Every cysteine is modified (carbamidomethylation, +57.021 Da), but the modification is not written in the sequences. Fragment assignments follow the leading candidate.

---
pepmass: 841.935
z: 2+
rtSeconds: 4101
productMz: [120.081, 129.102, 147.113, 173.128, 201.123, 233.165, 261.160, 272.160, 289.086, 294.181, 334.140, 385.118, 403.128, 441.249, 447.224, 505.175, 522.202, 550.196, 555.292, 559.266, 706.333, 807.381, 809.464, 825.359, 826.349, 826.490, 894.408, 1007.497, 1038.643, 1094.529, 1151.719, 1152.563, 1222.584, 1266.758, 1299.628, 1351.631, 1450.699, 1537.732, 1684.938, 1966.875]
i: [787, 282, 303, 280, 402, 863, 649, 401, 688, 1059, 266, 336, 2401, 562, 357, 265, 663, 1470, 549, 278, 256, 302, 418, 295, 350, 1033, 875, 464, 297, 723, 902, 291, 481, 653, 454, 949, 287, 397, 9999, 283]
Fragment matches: none
Proposed sequence: not identified
Precursor neutral mass: 1681.855 Da

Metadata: The protease used was trypsin. For these measurements the instrument was Orbitrap Exploris 480.